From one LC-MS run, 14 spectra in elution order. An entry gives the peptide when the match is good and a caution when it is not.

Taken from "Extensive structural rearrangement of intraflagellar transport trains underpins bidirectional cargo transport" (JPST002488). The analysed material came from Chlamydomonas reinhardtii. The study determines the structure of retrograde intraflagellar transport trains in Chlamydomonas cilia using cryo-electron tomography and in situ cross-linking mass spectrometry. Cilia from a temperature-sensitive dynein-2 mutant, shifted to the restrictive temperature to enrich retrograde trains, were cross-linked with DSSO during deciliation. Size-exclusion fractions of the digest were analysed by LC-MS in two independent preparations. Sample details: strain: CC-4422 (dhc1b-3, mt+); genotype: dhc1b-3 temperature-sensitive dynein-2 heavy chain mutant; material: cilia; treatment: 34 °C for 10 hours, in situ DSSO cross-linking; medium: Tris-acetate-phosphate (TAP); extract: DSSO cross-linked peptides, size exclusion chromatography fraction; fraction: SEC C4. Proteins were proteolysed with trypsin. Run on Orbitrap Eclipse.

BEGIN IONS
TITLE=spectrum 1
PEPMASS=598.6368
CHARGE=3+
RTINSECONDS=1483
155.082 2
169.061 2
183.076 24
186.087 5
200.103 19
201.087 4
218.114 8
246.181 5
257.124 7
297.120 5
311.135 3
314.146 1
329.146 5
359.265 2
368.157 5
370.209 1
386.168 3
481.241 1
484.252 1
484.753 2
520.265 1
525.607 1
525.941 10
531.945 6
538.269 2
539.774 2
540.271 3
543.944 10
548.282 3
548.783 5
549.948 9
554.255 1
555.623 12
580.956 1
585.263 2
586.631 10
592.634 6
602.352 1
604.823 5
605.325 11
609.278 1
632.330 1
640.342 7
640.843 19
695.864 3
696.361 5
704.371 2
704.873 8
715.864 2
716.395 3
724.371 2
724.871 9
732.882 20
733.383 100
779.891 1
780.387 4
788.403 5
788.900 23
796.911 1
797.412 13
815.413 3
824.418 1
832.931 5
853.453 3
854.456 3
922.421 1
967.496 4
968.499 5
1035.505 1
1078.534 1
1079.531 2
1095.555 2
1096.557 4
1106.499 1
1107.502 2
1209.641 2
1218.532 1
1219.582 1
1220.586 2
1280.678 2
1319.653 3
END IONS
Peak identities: no assignments
ID: not identified

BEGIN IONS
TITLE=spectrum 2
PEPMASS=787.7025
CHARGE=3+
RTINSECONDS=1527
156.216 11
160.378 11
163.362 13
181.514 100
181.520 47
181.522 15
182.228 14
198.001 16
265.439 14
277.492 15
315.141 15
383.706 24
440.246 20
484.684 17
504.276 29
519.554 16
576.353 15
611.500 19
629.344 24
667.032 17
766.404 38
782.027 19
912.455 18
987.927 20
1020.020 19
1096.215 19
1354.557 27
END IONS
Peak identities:
* 440.246 = y8^2
* 504.276 = y10^2 +AG
* 1354.557 = b17
* 782.027 = prec-17^3
ID: GGGGYGGGYGGDVSVGGAGGLYGASRR, probability 0.30

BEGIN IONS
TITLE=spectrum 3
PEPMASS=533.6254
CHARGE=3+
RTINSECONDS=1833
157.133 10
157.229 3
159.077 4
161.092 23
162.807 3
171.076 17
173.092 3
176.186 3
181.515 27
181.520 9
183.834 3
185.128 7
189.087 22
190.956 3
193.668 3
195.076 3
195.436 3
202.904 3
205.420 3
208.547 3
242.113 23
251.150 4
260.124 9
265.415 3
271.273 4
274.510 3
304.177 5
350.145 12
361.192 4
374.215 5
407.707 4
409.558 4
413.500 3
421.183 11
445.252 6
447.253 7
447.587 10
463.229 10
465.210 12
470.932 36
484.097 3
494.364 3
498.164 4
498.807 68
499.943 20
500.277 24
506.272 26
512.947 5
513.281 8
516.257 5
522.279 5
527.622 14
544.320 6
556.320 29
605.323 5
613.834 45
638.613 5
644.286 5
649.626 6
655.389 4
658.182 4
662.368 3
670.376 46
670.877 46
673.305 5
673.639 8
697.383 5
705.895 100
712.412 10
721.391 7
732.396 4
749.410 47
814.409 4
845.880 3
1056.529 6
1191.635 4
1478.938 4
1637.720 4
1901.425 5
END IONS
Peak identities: no assignments
ID: no reliable match

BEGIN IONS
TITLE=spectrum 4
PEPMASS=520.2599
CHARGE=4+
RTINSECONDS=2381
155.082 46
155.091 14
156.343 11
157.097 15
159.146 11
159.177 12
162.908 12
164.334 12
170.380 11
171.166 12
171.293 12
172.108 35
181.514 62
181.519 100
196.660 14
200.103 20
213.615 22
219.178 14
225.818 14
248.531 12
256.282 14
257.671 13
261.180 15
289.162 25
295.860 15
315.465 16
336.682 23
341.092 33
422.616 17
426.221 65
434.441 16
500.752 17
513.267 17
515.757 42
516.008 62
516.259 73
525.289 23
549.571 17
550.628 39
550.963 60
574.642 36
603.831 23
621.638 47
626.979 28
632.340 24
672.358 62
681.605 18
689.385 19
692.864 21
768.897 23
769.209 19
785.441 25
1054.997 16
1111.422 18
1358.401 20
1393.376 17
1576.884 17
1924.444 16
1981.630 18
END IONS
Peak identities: no assignments
ID: no confident match

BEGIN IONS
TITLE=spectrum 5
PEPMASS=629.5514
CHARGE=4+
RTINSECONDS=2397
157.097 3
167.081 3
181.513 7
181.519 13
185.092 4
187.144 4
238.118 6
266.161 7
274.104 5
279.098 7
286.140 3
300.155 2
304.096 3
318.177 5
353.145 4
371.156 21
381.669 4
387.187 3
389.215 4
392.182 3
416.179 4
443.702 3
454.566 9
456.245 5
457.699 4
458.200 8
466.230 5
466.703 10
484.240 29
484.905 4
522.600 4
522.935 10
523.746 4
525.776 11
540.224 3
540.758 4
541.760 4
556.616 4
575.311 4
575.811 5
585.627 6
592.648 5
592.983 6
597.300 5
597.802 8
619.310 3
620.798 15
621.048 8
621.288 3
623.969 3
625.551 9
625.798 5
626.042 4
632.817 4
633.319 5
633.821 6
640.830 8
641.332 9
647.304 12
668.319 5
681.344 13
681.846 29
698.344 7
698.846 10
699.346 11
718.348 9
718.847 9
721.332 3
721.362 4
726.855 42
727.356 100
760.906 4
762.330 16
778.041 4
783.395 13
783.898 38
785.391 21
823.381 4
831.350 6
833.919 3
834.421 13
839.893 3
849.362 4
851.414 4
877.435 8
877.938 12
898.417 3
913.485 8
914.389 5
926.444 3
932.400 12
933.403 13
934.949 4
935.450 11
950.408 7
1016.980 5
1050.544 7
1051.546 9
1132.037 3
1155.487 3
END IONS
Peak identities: no assignments
ID: no confident match

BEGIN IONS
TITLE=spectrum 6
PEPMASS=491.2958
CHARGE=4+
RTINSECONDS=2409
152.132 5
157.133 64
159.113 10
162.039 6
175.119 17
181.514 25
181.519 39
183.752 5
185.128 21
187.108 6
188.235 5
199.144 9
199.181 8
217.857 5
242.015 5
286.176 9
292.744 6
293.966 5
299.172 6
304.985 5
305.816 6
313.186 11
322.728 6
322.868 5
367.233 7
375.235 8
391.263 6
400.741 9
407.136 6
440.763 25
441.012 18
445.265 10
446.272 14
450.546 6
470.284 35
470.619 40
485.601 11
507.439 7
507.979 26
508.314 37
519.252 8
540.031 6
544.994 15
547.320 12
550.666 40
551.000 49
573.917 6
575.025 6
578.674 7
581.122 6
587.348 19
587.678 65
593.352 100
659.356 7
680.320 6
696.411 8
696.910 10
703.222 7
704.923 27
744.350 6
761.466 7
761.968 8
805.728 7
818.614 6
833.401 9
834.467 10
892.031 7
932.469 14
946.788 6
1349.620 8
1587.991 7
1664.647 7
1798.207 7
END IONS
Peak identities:
* 175.119 = y1 +R
* 400.741 = y7^2
* 704.923 = y12^2
* 470.284 = y12^3
* 761.466 = y13^2 +L
* 507.979 = y13^3
* 550.666 = y14^3 +Q
* 593.352 = y15^3 +Q
* 445.265 = y15^4
* 185.128 = b2 +AI
* 313.186 = b3 +Q
* 696.411 = y12-17^2
* 157.133 = a2
* 470.619 = y12^3 13C
* 508.314 = y13^3 13C
* 551.000 = y14^3 13C
* 696.910 = y12-17^2 13C
* 761.968 = y13^2 13C
ID: AIQQLPLRIETPSAIRR, probability 0.85

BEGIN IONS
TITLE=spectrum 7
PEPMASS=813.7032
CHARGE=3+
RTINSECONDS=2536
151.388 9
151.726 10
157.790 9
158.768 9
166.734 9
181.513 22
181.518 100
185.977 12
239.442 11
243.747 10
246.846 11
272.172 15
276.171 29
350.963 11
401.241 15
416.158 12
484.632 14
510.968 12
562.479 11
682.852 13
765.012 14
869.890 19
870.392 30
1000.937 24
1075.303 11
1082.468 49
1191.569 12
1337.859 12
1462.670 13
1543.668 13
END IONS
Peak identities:
* 869.890 = y15^2
* 1000.937 = y17^2 +FD
* 1082.468 = y18^2 +Y
* 276.171 = b2 +FK
* 870.392 = y15^2 13C
ID: FKYFDGEGQMRDVTTDELC[+57.0215]K, probability 0.60

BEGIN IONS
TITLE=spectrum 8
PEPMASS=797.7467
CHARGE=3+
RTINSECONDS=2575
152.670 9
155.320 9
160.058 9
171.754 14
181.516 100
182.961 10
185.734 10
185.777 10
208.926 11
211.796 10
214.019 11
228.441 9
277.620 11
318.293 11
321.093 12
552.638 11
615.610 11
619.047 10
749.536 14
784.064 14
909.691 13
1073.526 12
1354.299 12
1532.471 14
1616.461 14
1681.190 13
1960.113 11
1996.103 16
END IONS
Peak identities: no assignments
ID: not identified

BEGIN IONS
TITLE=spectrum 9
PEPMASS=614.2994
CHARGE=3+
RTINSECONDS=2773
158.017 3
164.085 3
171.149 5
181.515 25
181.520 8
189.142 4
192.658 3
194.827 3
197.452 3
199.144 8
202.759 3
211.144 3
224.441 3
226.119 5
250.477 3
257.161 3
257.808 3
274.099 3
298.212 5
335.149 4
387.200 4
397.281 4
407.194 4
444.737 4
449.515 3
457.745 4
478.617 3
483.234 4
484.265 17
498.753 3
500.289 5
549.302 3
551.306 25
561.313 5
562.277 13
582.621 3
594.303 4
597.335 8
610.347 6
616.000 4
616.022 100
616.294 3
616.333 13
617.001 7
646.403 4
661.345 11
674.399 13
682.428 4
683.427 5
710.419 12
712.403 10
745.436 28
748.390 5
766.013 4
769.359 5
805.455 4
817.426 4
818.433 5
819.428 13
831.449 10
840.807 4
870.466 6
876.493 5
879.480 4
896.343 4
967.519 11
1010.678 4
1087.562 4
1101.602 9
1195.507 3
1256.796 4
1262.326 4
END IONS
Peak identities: no assignments
ID: no peptide assigned

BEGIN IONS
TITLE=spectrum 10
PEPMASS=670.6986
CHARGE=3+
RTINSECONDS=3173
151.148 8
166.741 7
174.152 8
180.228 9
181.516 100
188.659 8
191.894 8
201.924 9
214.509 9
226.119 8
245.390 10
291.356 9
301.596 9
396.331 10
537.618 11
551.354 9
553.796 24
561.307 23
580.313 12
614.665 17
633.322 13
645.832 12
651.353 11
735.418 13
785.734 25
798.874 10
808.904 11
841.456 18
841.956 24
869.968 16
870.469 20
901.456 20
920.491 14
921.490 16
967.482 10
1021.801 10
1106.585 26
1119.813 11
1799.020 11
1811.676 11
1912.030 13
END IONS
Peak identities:
* 735.418 = y15^2
* 841.456 = y17^2 +PD
* 869.968 = y18^2 +G
* 580.313 = y18^3
* 920.491 = y19^2 +T
* 841.956 = y17^2 13C
* 870.469 = y18^2 13C
ID: GITGPDGMLANTARPLAGLGK, probability 0.60

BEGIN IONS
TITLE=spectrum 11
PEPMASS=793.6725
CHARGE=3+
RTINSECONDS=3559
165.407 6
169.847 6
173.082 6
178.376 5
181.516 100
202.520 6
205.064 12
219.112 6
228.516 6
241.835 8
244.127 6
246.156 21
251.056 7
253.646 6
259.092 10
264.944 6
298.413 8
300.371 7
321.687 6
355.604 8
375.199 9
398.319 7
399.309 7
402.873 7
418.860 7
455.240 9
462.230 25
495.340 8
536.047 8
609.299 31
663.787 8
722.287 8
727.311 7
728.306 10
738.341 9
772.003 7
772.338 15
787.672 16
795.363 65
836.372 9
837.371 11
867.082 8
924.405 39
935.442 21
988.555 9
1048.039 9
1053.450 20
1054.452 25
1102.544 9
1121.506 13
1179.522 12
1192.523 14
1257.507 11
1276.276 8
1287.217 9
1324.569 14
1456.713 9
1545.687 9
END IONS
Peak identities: no assignments
ID: none found

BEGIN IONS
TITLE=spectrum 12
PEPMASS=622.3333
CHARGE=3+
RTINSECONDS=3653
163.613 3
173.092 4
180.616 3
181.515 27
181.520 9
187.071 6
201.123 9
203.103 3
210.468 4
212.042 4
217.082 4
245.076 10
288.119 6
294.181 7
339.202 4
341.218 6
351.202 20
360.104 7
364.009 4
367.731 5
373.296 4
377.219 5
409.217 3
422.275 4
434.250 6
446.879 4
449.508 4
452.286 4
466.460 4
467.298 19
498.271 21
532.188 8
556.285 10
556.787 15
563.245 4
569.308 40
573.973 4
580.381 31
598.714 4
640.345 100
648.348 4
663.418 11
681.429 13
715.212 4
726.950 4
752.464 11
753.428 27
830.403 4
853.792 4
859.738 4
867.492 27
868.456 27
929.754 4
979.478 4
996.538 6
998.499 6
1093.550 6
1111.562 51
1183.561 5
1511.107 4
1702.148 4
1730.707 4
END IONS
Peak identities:
* 294.181 = y2 +FK
* 351.202 = y3 +G
* 498.271 = y4 +F
* 569.308 = y5 +A
* 640.345 = y6 +A
* 753.428 = y7 +I
* 377.219 = y7^2
* 868.456 = y8 +D
* 1183.561 = y11 +ADE
* 467.298 = b5
* 580.381 = b6 +I
* 681.429 = b7 +T
* 341.218 = b7^2
* 752.464 = b8 +A
* 867.492 = b9 +D
* 434.250 = b9^2
* 996.538 = b10 +E
* 1111.562 = b11 +D
* 556.285 = b11^2
* 648.348 = b13^2 +IA
* 663.418 = b7-18
* 367.731 = b8-18^2
* 1093.550 = b11-18
* 173.092 = internal TA
* 187.071 = internal AD
* 217.082 = internal DE-28
* 245.076 = internal DE
* 288.119 = internal TAD
* 339.202 = internal GPAL
* 360.104 = internal DED
* 556.787 = b11^2 13C
ID: KGPALITADEDIAAFGFK via the M+1 peak, probability 0.90

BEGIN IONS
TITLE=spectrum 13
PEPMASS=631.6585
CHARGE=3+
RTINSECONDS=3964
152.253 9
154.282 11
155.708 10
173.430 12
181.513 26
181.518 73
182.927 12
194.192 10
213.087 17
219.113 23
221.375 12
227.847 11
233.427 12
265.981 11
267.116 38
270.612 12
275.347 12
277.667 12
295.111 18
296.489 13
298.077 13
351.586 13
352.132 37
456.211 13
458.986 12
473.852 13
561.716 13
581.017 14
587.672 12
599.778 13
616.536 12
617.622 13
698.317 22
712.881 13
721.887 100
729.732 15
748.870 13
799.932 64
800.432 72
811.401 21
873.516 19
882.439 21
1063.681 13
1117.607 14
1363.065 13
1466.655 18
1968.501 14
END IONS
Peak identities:
* 799.932 = y14^2
* 295.111 = b2 +YM
* 352.132 = b3 +G
* 267.116 = a2
* 800.432 = y14^2 13C
ID: YMGFLSFPQPGLHRSR, probability 0.30

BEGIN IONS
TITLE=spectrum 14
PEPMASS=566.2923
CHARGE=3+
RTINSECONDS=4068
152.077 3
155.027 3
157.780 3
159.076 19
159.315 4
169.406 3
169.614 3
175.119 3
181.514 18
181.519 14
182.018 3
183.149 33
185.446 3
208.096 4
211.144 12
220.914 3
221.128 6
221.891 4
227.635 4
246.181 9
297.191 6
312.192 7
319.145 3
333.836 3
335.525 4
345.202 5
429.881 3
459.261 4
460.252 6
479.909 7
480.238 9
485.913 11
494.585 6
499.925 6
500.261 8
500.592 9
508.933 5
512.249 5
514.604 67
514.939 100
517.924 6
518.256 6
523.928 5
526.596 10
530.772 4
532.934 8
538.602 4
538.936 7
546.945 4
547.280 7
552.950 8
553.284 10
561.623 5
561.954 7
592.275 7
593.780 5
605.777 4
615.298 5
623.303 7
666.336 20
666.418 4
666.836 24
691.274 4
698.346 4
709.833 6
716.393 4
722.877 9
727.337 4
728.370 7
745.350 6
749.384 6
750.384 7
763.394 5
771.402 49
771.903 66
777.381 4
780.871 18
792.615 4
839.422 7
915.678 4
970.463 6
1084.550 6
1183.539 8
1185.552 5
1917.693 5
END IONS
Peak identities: no assignments
ID: no reliable match